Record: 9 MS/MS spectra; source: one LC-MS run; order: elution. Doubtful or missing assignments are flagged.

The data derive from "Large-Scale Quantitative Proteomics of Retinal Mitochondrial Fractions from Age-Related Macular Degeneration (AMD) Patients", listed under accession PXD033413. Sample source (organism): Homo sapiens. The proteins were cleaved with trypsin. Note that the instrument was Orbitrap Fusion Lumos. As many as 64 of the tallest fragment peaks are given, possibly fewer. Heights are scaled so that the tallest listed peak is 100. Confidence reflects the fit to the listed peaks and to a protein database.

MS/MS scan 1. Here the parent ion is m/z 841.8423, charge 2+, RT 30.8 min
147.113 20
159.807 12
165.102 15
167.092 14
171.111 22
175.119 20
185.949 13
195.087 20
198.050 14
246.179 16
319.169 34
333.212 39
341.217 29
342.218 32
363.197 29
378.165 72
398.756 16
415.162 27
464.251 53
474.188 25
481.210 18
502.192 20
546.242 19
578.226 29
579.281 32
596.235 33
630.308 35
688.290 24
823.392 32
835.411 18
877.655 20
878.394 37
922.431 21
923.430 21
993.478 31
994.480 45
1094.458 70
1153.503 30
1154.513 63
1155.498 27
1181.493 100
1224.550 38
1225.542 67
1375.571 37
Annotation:
mz,ion
175.12,y1+
319.17,y3+
878.39,y7+
1094.46,y9+
1181.49,y10+
1375.57,y12+
688.29,y12++
502.19,b4+
474.19,a4+
Suggested sequence: FC(cam)GHSSEC(cam)WNVGSR
Posterior probability: 90%
Mass error: -1.5 ppm
Source protein: Heparan sulfate 2-O-sulfotransferase 1 (HS2ST1, Q7LGA3)

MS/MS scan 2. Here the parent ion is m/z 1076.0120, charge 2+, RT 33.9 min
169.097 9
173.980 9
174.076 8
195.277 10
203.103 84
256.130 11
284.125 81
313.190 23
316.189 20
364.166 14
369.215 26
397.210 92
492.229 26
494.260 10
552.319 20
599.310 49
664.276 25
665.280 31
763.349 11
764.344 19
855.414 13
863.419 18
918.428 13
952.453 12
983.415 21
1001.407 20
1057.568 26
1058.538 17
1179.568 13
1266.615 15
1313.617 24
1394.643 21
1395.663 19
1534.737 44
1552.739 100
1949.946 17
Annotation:
mz,ion
203.10,y2+
316.19,y3+
599.31,y6+
169.10,b2+
552.32,b6+
1179.57,b12+
1266.62,b13+
1394.64,b14+
1552.74,b16+
918.43,b19++
855.41,y17-H2O++
1534.74,b16-H2O+
256.13,internal APS
284.13,internal PGE
313.19,internal PSK
397.21,internal PGEL
494.26,internal PGELP
Suggested sequence: APAPSKPGESQESQGTPGELPS
Posterior probability: 90%
Mass error: -1.5 ppm
Source protein: G-protein coupled receptor 157 (GPR157, Q5UAW9)

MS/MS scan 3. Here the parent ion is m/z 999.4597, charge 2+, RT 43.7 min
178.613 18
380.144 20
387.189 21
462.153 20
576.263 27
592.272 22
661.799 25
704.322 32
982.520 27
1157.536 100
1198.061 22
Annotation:
mz,ion
576.26,y5+
704.32,y6+
1157.54,y10+
387.19,b4+
380.14,internal TDY
Suggested sequence: IGTDYYQPEQVQEQN(deam)GK
Posterior probability: 85%
Mass error: +1.7 ppm
Source protein: Interphotoreceptor matrix proteoglycan 2 (IMPG2, Q9BZV3)

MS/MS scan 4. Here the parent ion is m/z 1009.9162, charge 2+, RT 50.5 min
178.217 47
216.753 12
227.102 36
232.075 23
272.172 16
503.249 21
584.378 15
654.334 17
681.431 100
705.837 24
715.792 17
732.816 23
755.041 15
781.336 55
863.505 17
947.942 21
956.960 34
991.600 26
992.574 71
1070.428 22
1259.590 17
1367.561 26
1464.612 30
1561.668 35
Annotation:
mz,ion
1070.43,y9+
1367.56,y12+
1464.61,y13+
732.82,y13++
1561.67,y14+
781.34,y14++
232.08,b2+
Suggested sequence: AC(cam)PEPPPEAPTEDDHDEL
Posterior probability: 90%
Mass error: -1.6 ppm
Source protein: Glucosidase 2 subunit beta (PRKCSH, P14314)

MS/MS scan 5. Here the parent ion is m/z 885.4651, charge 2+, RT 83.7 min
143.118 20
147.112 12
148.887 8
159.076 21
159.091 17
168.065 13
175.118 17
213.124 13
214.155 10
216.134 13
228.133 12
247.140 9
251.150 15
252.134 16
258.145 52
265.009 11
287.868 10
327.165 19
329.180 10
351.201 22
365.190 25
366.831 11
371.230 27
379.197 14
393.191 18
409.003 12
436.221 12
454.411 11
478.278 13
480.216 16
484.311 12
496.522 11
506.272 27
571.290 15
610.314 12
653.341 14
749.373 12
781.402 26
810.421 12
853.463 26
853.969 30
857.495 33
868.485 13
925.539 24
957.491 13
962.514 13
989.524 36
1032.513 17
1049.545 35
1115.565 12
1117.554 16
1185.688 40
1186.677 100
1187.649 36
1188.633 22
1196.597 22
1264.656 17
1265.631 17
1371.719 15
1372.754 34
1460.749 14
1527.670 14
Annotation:
mz,ion
147.11,y1+
365.19,y3+
480.22,y4+
989.52,y9+
1264.66,y11+
393.19,b4+
506.27,b5+
653.34,b6+
781.40,b7+
925.54,y9-CH4SO+
228.13,a3+
478.28,a5+
853.46,p-CH4SO++
853.97,p-CH4SO++ M+1
Suggested sequence: GPTHLFQPSLVLDM(ox)AK
Posterior probability: 80%

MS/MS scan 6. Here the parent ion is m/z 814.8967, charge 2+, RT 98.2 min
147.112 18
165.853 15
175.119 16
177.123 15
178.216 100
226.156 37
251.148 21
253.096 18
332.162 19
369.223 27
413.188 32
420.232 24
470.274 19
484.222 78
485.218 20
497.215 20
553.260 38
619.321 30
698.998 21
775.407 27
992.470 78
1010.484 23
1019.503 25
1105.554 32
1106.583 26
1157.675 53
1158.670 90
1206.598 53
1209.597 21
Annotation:
mz,ion
147.11,y1+
420.23,y3+
619.32,y5+
775.41,y7+
992.47,y9+
1105.55,y10+
1206.60,y11+
1010.48,b10+
Suggested sequence: GDIHTLGC(cam)GVAQC(cam)LK
Posterior probability: 99%
Mass error: -1.3 ppm
Source protein: Integrin alpha-V (ITGAV, P06756)

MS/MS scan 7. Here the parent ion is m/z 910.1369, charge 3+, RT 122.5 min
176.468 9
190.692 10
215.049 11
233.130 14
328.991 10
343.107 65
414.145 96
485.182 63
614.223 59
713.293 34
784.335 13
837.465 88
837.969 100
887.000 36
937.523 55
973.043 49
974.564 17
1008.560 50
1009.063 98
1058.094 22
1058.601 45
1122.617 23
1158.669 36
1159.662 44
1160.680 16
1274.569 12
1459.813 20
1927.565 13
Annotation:
mz,ion
837.47,y17++
887.00,y18++
937.52,y19++
973.04,y20++
1008.56,y21++
1058.09,y22++
1122.62,y23++
215.05,b2+
343.11,b3+
414.15,b4+
485.18,b5+
614.22,b6+
713.29,b7+
784.34,b8+
837.97,y17++ M+1
1009.06,y21++ M+1
1058.60,y22++ M+1
Suggested sequence: C(pyrocam)AQAAEVAATVPGAGVGNVGLRPPMVPR
Posterior probability: 40%

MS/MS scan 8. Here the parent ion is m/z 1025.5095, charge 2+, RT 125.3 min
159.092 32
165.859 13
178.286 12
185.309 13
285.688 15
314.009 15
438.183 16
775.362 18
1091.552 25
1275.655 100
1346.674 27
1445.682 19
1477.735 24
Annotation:
mz,ion
1275.66,y12+
1346.67,y13+
1477.74,y14+
775.36,b6+
159.09,imm W
Suggested sequence: LLWC(cam)MAPSPSNGAELLYK
Posterior probability: 60%

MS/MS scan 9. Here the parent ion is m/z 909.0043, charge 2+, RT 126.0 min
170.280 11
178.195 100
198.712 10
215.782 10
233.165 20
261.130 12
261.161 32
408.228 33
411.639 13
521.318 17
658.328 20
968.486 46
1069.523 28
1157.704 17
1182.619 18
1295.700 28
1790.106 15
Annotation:
mz,ion
658.33,y6+
968.49,y9+
1069.52,y10+
1182.62,y11+
1295.70,y12+
261.16,b2+
408.23,b3+
521.32,b4+
233.17,a2+
Suggested sequence: LFFILLTPVNHSTADK via the M+1 peak
Posterior probability: 90%
Source protein: Intermembrane lipid transfer protein VPS13A (VPS13A, Q96RL7)